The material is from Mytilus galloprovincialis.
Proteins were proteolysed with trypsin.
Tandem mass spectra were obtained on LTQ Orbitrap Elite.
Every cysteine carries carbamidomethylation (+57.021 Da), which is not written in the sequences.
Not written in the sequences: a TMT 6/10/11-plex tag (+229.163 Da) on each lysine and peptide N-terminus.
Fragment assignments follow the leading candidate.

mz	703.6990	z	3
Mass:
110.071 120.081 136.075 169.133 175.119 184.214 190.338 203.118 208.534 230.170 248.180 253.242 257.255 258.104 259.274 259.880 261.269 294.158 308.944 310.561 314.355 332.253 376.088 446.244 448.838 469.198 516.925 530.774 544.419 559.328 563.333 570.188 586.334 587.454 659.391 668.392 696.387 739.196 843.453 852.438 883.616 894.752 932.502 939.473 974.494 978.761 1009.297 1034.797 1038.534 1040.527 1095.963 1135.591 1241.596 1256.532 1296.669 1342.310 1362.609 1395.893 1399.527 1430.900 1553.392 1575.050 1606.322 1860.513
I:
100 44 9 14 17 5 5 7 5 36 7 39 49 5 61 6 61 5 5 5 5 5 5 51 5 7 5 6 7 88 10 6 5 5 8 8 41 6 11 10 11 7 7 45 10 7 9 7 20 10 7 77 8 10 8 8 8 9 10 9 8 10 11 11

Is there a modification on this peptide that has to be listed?
No, none to report.

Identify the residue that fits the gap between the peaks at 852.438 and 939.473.
The interval measures 87.035 and matches serine (S), residue mass 87.032.

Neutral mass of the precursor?
It is 2108.075 Da, since (m/z − 1.00728) × 3 gives that value.

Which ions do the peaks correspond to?
175.119 → y1
563.333 → y5
852.438 → y8
939.473 → y9
1038.534 → y10
1135.591 → y11
446.244 → b2
559.328 → b3
696.387 → b4
843.453 → b5
974.494 → b6
1296.669 → b10-H2O
668.392 → a4
110.071 → imm H
120.081 → imm F
230.170 → cleaved tag

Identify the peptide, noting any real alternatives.
  TDIHFMPVSGMTGAFLR | high, 99%

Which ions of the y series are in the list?
y1, y5, y8, y9, y10 and y11.